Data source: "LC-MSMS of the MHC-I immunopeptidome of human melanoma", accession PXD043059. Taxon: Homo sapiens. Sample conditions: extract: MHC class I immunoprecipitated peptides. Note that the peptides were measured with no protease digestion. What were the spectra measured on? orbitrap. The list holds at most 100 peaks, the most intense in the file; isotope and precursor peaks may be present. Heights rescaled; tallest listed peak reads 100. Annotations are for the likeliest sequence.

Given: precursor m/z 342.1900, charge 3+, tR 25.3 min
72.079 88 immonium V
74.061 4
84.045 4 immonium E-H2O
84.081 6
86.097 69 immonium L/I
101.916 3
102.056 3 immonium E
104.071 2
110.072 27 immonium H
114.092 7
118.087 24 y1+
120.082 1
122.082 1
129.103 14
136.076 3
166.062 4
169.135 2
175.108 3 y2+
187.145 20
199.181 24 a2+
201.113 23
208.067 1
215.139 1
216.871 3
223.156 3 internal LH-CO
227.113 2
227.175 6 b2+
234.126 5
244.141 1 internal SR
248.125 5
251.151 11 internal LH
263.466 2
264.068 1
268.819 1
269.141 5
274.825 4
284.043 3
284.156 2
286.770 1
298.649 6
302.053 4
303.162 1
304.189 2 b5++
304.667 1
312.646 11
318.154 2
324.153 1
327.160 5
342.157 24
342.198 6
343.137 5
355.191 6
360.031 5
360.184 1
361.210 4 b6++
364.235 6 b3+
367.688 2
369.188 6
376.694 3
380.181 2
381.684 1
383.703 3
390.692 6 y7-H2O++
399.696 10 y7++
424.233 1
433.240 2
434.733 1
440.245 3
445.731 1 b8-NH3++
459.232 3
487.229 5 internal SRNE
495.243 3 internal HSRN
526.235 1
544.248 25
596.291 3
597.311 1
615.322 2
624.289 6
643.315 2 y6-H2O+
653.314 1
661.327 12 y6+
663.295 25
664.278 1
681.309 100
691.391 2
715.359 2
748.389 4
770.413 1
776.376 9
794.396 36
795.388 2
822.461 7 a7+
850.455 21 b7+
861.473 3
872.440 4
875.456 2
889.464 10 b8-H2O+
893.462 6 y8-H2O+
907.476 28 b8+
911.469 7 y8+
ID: LLHSRNEGV
Confidence in the match: 99%
Modifications: none
Calculated mass: 1023.5461 Da
Error: +2.0 ppm
Intensity explained: 46%
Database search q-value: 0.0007
Protein: Catenin beta-1 (CTNNB1, P35222)
Precursor neutral mass: 1023.548 Da